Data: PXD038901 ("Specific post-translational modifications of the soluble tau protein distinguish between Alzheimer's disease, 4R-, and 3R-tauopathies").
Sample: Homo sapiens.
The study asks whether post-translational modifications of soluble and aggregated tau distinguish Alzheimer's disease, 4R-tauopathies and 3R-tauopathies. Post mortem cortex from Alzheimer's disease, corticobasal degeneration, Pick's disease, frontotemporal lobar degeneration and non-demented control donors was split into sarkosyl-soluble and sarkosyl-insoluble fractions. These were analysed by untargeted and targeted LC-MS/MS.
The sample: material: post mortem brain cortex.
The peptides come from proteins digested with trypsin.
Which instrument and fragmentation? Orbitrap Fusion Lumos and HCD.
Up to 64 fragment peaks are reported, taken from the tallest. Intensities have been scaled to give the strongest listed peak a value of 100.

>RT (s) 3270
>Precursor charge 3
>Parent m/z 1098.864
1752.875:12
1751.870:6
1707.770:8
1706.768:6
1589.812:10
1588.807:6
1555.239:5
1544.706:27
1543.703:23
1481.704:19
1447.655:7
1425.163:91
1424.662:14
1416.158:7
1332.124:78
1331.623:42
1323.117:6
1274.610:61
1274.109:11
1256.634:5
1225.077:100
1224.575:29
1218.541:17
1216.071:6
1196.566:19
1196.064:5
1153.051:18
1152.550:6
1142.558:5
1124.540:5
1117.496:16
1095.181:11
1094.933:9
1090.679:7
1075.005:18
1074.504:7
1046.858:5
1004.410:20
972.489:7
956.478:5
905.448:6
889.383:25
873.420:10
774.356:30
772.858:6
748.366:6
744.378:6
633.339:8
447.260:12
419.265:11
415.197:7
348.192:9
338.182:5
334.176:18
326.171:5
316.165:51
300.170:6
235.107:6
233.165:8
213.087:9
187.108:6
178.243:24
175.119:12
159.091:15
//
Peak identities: 316.165: b3-H2O+ | 1331.623: y10+ | 774.356: y5+ | 1224.575: y21++ | 1544.706: y12+ isotope | 889.383: y6+ | 1543.703: y12+ | 1004.410: y7+ | 334.176: b3+ | 1075.005: y17++ isotope | 1218.541: y9+ | 1117.496: y8+ | 159.091: immonium W | 1424.662: y24++ | 175.119: y1+ | 1752.875: b16+ isotope | 447.260: b4+ | 1274.109: y22++ | 419.265: a4+ | 1589.812: b15+ isotope | 348.192: SFL internal | 1707.770: y13+ isotope | 633.339: b5+ | 1074.504: y17++ | 415.197: LWD internal | 1416.158: y24-NH3++ | 748.366: b6+ | 1588.807: b15+ | 1323.117: y23-NH3++ | 1706.768: y13+ | 187.108: b2+ | 1152.550: y19++ | 1216.071: y21-NH3++ | 1751.870: b16+ | 1196.064: y20++ | 326.171: PDL internal | 338.182: y2+
Proposed peptide: VSFLWDVGSGVGRVEYPDLTIDDSYWYR
Probability correct: 0.99
Runners-up: n/a
Mods: none | Theoretical neutral mass: 3293.5669 Da | Explained intensity: 49% | Backbone bonds with an ion: 19 of 27 | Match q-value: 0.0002 | Source protein: Laminin subunit alpha-2 (LAMA2, P24043) | Species: Homo sapiens | Neutral mass: 3293.570 Da | Residues the ladder does not order: V1-S2, G10-V11, G12-E15, P17-D18, S24-W26